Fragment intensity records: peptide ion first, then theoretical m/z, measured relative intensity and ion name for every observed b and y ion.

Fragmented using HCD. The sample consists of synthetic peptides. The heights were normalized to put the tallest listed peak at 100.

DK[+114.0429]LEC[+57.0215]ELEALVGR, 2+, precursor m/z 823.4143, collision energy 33
m/z 175.119 intensité 6 (y1)
m/z 232.140 intensité 33 (y2)
m/z 331.209 intensité 22 (y3)
m/z 358.172 intensité 27 (b2)
m/z 444.293 intensité 17 (y4)
m/z 471.256 intensité 31 (b3)
m/z 515.330 intensité 30 (y5)
m/z 600.299 intensité 9 (b4)
m/z 644.373 intensité 25 (y6)
m/z 757.457 intensité 28 (y7)
m/z 760.329 intensité 3 (b5)
m/z 765.901 intensité 5 (y12(2+))
m/z 886.499 intensité 27 (y8)
m/z 889.372 intensité 3 (b6)
m/z 1002.456 intensité 3 (b7)
m/z 1046.530 intensité 77 (y9)
m/z 1131.499 intensité 2 (b8)
m/z 1175.573 intensité 100 (y10)
m/z 1202.536 intensité 4 (b9)
m/z 1288.657 intensité 90 (y11)
m/z 1315.620 intensité 3 (b10)
m/z 1414.688 intensité 2 (b11)

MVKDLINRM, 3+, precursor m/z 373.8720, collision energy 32
m/z 150.058 intensité 6 (y1)
m/z 231.116 intensité 3 (b2)
m/z 237.623 intensité 2 (b4(2+))
m/z 306.159 intensité 6 (y2)
m/z 420.202 intensité 100 (y3)
m/z 445.250 intensité 13 (y7(2+))
m/z 474.238 intensité 14 (b4)
m/z 533.286 intensité 28 (y4)
m/z 587.322 intensité 10 (b5)
m/z 646.370 intensité 21 (y5)
m/z 761.397 intensité 55 (y6)
m/z 889.492 intensité 3 (y7)

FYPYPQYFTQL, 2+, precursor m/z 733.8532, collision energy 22
m/z 132.102 intensité 16 (y1)
m/z 260.160 intensité 36 (y2)
m/z 311.139 intensité 51 (b2)
m/z 361.208 intensité 39 (y3)
m/z 408.192 intensité 28 (b3)
m/z 508.277 intensité 30 (y4)
m/z 571.255 intensité 33 (b4)
m/z 668.308 intensité 8 (b5)
m/z 671.340 intensité 18 (y5)
m/z 796.366 intensité 46 (b6)
m/z 799.398 intensité 4 (y6)
m/z 896.451 intensité 100 (y7)
m/z 959.430 intensité 53 (b7)
m/z 1059.515 intensité 4 (y8)
m/z 1106.498 intensité 38 (b8)
m/z 1156.567 intensité 34 (y9)
m/z 1207.546 intensité 22 (b9)
m/z 1335.604 intensité 14 (b10)

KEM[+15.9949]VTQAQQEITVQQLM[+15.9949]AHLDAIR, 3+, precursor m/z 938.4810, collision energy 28
m/z 175.119 intensité 70 (y1)
m/z 288.203 intensité 20 (y2)
m/z 359.240 intensité 50 (y3)
m/z 362.709 intensité 10 (y6(2+))
m/z 405.180 intensité 10 (b3)
m/z 471.745 intensité 10 (y8(2+))
m/z 474.267 intensité 43 (y4)
m/z 504.249 intensité 37 (b4)
m/z 528.287 intensité 30 (y9(2+))
m/z 530.758 intensité 23 (b9(2+))
m/z 587.351 intensité 40 (y5)
m/z 592.316 intensité 17 (y10(2+))
m/z 595.280 intensité 87 (b10(2+))
m/z 605.296 intensité 27 (b5)
m/z 651.822 intensité 17 (b11(2+))
m/z 656.346 intensité 33 (y11(2+))
m/z 702.345 intensité 57 (b12(2+))
m/z 705.880 intensité 30 (y12(2+))
m/z 724.410 intensité 100 (y6)
m/z 733.355 intensité 30 (b6)
m/z 756.404 intensité 30 (y13(2+))
m/z 804.392 intensité 33 (b7)
m/z 812.946 intensité 13 (y14(2+))
m/z 877.467 intensité 20 (y15(2+))
m/z 879.938 intensité 13 (b15(2+))
m/z 936.480 intensité 27 (b16(2+))
m/z 942.483 intensité 47 (y8)
m/z 1041.044 intensité 20 (y18(2+))
m/z 1055.567 intensité 47 (y9)
m/z 1060.509 intensité 17 (b9)
m/z 1114.046 intensité 13 (b19(2+))
m/z 1155.597 intensité 20 (y20(2+))
m/z 1183.625 intensité 20 (y10)
m/z 1189.552 intensité 27 (b10)
m/z 1302.636 intensité 23 (b11)
m/z 1311.684 intensité 43 (y11)